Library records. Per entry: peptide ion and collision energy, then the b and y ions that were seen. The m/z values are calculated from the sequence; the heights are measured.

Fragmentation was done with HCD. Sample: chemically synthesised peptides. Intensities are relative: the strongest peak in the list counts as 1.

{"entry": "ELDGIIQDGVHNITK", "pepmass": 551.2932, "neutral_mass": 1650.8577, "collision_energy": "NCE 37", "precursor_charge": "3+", "ms2": {"1124.606": [0.23, "y10"], "1011.522": [0.39, "y9"], "883.463": [1.00, "y8"], "768.436": [0.53, "y7"], "711.415": [0.08, "y6"], "705.373": [0.04, "y13 2+"], "647.859": [0.05, "y12 2+"], "612.346": [0.67, "y5"], "562.807": [0.41, "y10 2+"], "528.266": [0.03, "b5"], "506.265": [0.23, "y9 2+"], "475.287": [0.39, "y4"], "442.235": [0.12, "y8 2+"], "384.722": [0.10, "y7 2+"], "361.245": [0.11, "y3"], "306.677": [0.11, "y5 2+"], "248.160": [0.51, "y2"], "243.134": [0.12, "b2"], "147.113": [0.38, "y1"]}}

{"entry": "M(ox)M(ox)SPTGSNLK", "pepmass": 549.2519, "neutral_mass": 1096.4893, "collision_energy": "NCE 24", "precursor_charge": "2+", "ms2": {"951.391": [0.06, "b9"], "950.461": [0.08, "y9"], "838.307": [0.05, "b8"], "803.426": [0.93, "y8"], "724.264": [0.01, "b7"], "716.394": [1.00, "y7"], "637.232": [0.02, "b6"], "619.341": [0.06, "y6"], "580.211": [0.04, "b5"], "518.293": [0.17, "y5"], "475.734": [0.04, "y9 2+"], "461.272": [0.05, "y4"], "402.217": [0.02, "y8 2+"], "382.110": [0.31, "b3"], "374.240": [0.06, "y3"], "358.701": [0.07, "y7 2+"], "295.078": [0.77, "b2"], "260.197": [0.05, "y2"], "147.113": [0.11, "y1"]}}

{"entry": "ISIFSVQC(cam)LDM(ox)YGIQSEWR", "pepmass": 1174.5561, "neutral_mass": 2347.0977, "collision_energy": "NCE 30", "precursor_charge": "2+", "ms2": {"1701.736": [0.12, "y13"], "1573.677": [0.29, "y12"], "1413.647": [0.30, "y11"], "1300.563": [0.44, "y10"], "1185.536": [0.38, "y9"], "1038.500": [0.65, "y8"], "875.437": [1.00, "y7"], "818.416": [0.09, "y6"], "705.331": [0.96, "y5"], "577.273": [0.88, "y4"], "490.241": [0.26, "y3"], "361.198": [0.74, "y2"], "314.207": [0.24, "b3"], "201.123": [0.32, "b2"], "175.119": [0.38, "y1"]}}

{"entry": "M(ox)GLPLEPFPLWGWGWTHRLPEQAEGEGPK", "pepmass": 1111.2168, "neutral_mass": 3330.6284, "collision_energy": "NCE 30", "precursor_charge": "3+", "ms2": {"1507.751": [0.56, "y26 2+"], "1459.225": [0.04, "y25 2+"], "1402.683": [0.15, "y24 2+"], "1338.161": [0.69, "y23 2+"], "1310.670": [0.02, "y12"], "1289.635": [0.02, "y22 2+"], "1216.101": [0.35, "y21 2+"], "1111.586": [1.00, "b10"], "1041.485": [0.09, "y10"], "1017.993": [0.09, "y18 2+"], "989.482": [0.04, "y17 2+"], "896.442": [0.06, "y16 2+"], "815.389": [0.03, "y8"], "687.331": [0.03, "y7"], "657.328": [0.12, "b6"], "655.839": [0.02, "y12 2+"], "616.294": [0.02, "y6"], "528.285": [0.05, "b5"], "487.251": [0.07, "y5"], "415.201": [0.05, "b4"], "318.148": [0.85, "b3"], "301.187": [0.07, "y3"], "244.166": [0.02, "y2"], "205.064": [0.36, "b2"], "147.113": [0.02, "y1"]}}

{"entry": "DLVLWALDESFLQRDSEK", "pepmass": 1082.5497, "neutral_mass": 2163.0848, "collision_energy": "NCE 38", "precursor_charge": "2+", "ms2": {"1723.829": [0.14, "y14"], "1537.749": [0.20, "y13"], "1466.712": [0.18, "y12"], "1353.628": [0.18, "y11"], "1238.601": [0.30, "y10"], "1109.559": [0.18, "y9"], "1022.527": [0.10, "y8"], "875.458": [0.06, "y7"], "762.374": [0.08, "y6"], "698.387": [0.07, "b6"], "634.315": [0.07, "y5"], "363.187": [0.07, "y3"], "328.187": [0.83, "b3"], "229.118": [1.00, "b2"], "147.113": [0.10, "y1"]}}

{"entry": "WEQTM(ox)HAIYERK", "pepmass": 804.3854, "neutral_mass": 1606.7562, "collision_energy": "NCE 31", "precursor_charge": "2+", "ms2": {"1292.642": [0.13, "y10"], "1164.583": [0.31, "y9"], "1013.451": [0.12, "b8"], "916.500": [1.00, "y7"], "900.367": [0.15, "b7"], "779.441": [0.50, "y6"], "731.333": [0.13, "b11 2+"], "646.824": [0.43, "y10 2+"], "595.320": [0.60, "y4"], "582.795": [0.15, "y9 2+"], "444.188": [0.32, "b3"], "316.129": [0.46, "b2"], "303.214": [0.34, "y2"]}}